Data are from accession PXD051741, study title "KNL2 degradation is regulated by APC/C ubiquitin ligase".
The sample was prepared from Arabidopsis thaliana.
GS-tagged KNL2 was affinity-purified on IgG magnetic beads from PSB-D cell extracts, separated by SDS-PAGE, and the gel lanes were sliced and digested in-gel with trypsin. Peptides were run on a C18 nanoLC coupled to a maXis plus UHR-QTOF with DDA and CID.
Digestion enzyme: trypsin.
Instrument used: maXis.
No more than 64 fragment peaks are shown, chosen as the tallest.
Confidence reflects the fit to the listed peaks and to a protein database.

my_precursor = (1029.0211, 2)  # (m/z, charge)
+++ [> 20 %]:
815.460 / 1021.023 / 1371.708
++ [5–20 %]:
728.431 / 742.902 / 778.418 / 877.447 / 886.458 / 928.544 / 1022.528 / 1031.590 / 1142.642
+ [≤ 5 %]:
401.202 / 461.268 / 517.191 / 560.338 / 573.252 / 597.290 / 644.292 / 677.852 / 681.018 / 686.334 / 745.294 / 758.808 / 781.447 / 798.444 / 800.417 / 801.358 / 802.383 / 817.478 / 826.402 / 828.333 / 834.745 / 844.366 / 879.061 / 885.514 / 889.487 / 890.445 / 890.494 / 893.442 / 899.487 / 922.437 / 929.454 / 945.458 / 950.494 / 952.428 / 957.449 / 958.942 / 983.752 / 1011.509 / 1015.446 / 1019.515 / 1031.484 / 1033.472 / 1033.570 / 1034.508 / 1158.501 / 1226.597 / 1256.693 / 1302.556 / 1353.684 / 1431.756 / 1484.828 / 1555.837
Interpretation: (pyro)-QFKAEVSVLSLADMFFNK
Chance of being right: 0.60
Other candidates: n/a
Observed mass: 2056.028 Da
What each peak is:
- 686.334: y(5)
- 801.358: y(6)
- 800.417: y(14)(2+)
- 1256.693: b(12)
- 1371.708: b(13)
- 1353.684: b(13)-H2O
- 677.852: b(13)-NH3(2+)
- 890.445: b(16)-NH3(2+)